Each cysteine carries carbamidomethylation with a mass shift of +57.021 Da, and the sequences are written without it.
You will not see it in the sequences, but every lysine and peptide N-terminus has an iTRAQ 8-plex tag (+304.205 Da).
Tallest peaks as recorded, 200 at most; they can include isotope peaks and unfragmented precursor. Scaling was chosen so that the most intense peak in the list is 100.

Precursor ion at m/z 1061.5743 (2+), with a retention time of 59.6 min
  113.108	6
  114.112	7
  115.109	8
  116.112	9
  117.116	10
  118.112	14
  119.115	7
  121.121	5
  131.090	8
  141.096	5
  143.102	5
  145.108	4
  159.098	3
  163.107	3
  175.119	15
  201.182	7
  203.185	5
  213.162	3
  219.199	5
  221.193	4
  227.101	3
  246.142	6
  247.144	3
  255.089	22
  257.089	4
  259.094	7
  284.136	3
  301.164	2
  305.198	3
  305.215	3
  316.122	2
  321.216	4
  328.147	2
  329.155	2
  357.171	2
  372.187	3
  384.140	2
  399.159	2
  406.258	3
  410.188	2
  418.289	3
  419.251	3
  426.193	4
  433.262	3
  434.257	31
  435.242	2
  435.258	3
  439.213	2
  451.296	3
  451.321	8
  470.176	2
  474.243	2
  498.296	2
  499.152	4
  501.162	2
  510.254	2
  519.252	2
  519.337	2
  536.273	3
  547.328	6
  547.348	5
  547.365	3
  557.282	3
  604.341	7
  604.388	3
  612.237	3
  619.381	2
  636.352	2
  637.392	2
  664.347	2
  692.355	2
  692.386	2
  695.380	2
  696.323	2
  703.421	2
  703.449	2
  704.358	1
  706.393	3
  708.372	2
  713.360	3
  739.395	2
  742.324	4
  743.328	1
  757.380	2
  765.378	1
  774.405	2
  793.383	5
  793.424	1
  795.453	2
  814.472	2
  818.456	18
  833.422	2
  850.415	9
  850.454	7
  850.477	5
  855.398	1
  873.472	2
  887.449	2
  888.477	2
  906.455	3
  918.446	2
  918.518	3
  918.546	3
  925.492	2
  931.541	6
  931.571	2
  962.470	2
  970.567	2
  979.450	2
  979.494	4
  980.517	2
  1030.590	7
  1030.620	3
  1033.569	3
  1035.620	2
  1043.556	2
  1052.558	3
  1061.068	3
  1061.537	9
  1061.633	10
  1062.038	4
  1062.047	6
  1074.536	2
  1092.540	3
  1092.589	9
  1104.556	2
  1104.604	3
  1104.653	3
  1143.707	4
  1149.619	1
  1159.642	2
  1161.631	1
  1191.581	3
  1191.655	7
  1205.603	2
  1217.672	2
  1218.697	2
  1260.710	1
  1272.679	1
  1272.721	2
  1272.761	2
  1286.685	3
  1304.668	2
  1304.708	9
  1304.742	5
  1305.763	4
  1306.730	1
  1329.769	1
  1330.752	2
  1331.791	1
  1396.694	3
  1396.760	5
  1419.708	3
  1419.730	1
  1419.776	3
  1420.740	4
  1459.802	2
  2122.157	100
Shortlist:
1. ELGVDLVIEGTGVFVDR, probability 99%
Mods: only the fixed ones
Calculated monoisotopic mass: 2121.1624 Da
Backbone bonds with an ion: 12 of 16
Neutral mass: 2121.134 Da
Residues the ladder does not order: G3-V4, G12-V13, F14-D16
Labelled peaks:
- 113.108: reporter
- 114.112: reporter
- 115.109: reporter
- 116.112: reporter
- 117.116: reporter
- 118.112: reporter
- 119.115: reporter
- 121.121: reporter
- 175.119: y1
- 305.215: tag ion
- 372.187: y3-NH3
- 406.258: a1
- 434.257: b1
- 435.258: b1 13C
- 519.252: y4-NH3
- 536.273: y4
- 547.348: b2
- 692.386: y6
- 703.421: b4
- 793.424: y7
- 818.456: b5
- 833.422: y8-NH3
- 850.454: y8
- 931.541: b6
- 962.470: y9-NH3
- 979.494: y9
- 1030.620: b7
- 1092.589: y10
- 1143.707: b8
- 1191.655: y11
- 1272.721: b9
- 1286.685: y12-H2O
- 1304.708: y12
- 1329.769: b10
- 1419.776: y13

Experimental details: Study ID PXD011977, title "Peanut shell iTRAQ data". organism=Arachis hypogaea. Experimental condition: run type: fraction series; material: shell; extract: high-pH reversed-phase peptide fraction; itraq channels: mixed treatment conditions. Protease used: trypsin. Instrument = TripleTOF 5600.